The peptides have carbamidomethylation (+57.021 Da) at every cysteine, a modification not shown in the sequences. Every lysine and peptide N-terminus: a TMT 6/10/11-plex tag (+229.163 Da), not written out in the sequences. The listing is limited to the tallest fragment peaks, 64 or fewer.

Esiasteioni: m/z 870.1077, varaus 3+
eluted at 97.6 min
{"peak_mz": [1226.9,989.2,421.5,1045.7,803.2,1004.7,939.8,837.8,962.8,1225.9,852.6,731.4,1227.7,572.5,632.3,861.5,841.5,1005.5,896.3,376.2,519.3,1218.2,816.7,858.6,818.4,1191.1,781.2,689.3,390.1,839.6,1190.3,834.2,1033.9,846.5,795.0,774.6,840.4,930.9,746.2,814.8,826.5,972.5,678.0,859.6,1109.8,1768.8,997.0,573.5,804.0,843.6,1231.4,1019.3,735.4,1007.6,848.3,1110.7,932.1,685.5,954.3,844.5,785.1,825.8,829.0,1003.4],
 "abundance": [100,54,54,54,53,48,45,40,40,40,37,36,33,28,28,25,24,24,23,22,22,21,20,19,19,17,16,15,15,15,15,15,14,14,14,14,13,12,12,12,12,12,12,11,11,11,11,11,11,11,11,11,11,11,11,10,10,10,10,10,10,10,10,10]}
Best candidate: CELVSGESTGNCEDRLPVK (prob. 0.99)
Calculated monoisotopic mass: 2607.3038 Da | Error: -1.0 ppm | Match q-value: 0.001 | Protein: Nucleosome-remodeling factor subunit BPTF (BPTF, Q12830) | Residues: 1460-1478 | Precursor neutral mass: 2607.301 Da | Order taken from the database: G6-E7, S8-D14, P17-V18
Annotated peaks:
  376.2 y1
  390.1 b1
  421.5 y5(2+)
  519.3 b2
  572.5 y3
  573.5 y3 iso1
  632.3 b3
  685.5 y4
  731.4 b4
  803.2 y12(2+)
  818.4 b5
  841.5 y5
  858.6 y13-H2O(2+)
  896.3 y14(2+)
  939.8 y15(2+)
  962.8 b15(2+)
  989.2 y16(2+)
  1004.7 b7
  1005.5 b7 iso1
  1019.3 b16(2+)
  1045.7 y17(2+)

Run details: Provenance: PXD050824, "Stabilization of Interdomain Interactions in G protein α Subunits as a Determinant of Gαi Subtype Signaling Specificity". The sample analysed here came from Homo sapiens. The proteins were cleaved with trypsin. Instrument: Orbitrap Fusion (fragmentation by CID). Fragment m/z values are accurate only to about 0.5.